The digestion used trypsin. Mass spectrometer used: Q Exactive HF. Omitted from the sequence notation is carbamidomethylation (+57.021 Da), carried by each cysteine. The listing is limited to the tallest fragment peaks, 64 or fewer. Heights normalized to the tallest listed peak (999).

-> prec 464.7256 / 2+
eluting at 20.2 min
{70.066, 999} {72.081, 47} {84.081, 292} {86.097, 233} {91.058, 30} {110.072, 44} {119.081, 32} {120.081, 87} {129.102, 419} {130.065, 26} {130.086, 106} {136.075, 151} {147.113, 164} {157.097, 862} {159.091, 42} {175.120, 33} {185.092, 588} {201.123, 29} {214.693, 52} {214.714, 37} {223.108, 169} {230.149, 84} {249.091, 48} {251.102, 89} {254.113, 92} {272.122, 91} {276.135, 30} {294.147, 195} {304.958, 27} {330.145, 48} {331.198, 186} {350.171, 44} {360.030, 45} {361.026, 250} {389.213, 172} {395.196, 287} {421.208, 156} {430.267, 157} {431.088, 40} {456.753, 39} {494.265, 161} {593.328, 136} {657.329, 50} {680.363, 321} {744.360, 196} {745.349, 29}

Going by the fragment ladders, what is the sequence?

Precursor: m/z 464.7256; charge: 2+; neutral mass: 927.437 Da.

From a start of water plus a proton (19.018), the y ions read from the C-terminal end:
y1 147.113: +128.095 = K
y2 294.147: +147.034 = M(+15.99)
y3 395.196: +101.049 = T
y4 494.265: +99.069 = V
y5 657.329: +163.064 = Y
y6 744.360: +87.031 = S
Delta (MH+ - last y): 184.08 = a gap that could be P + S

The b series is read from the N-terminus and starts from a proton (1.007):
b2 185.092: +184.085 = a gap that could be P + S
b3 272.122: +87.030 = S

So far the sequence reads <184.085>SYVTM[Oxidation]K, with masses in place of the unread parts.

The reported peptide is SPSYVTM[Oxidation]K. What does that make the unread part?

SP accounts for the 184.085 gap (calc. 184.085).
The peptide's calculated mass is 927.437 Da.

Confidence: very high, 99%
Annotated peaks: 70.066 -> imm. P | 157.097 -> a2 | 185.092 -> b2 | 129.102 -> y1-H2O | 680.363 -> y6-CH4SO | 84.081 -> imm. K-NH3 | 395.196 -> y3 | 744.360 -> y6 | 294.147 -> y2 | 331.198 -> y3-CH4SO | 389.213 -> y7-CH4SO^2+ | 223.108 -> int(SY-CO) | 147.113 -> y1 | 494.265 -> y4 | 430.267 -> y4-CH4SO | 421.208 -> y7^2+ | 136.075 -> imm. Y | 593.328 -> y5-CH4SO | 130.086 -> y1-NH3 | 254.113 -> b3-H2O | 272.122 -> b3 | 251.102 -> int(SY) | 230.149 -> y2-CH4SO | 657.329 -> y5 | 249.091 -> int(TM[Oxidation]) | 72.081 -> imm. V | 350.171 -> int(SYV) | 201.123 -> int(VT)